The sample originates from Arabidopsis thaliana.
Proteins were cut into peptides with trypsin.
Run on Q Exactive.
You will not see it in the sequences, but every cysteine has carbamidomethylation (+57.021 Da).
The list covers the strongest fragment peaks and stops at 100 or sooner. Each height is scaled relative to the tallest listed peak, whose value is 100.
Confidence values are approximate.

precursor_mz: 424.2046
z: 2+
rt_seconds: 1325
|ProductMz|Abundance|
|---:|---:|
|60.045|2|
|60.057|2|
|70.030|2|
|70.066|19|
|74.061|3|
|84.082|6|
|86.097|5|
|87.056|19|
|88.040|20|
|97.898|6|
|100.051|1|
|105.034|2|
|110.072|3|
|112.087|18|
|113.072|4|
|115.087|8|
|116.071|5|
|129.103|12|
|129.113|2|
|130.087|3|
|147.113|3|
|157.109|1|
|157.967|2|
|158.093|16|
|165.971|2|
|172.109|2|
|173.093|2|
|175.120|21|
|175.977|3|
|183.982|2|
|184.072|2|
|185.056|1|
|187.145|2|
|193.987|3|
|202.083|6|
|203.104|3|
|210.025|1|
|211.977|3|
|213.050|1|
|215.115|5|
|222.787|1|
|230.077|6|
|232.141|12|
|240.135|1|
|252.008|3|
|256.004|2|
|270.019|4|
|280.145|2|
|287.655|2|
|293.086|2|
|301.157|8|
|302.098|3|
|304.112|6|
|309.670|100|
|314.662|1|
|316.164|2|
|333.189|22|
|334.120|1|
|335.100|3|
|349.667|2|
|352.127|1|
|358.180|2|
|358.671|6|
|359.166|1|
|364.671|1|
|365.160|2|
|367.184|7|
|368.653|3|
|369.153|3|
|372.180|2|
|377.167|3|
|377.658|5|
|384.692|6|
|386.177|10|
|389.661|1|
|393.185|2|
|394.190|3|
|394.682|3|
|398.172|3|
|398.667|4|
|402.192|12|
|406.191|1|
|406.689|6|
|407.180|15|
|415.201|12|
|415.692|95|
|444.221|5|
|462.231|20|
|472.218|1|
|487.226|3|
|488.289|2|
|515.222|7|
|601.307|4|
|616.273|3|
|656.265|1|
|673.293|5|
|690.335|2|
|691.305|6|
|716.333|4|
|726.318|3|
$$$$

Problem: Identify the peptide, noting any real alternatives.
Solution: NDRETGR - 0.99

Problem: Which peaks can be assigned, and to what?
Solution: y1 (175.120), y2 (232.141), y3 (333.189), y4 (462.231), y5^2 (309.670), y6^2 (367.184), b2 (230.077), b3 (386.177), b4 (515.222), b5 (616.273), b6 (673.293), y1-18 (157.109), y1-17 (158.093), y2-17 (215.115), y3-17 (316.164), y4-18 (444.221), y5-17 (601.307), y5-17^2 (301.157), y6-17 (716.333), y6-17^2 (358.671), b2-17 (213.050), b3-17 (369.153), b6-17 (656.265), a1 (87.056), a2 (202.083), a4 (487.226), precursor-18^2 (415.201), precursor-17^2 (415.692), T immonium (74.061), D immonium (88.040), R-17 immonium (112.087), R immonium (129.113)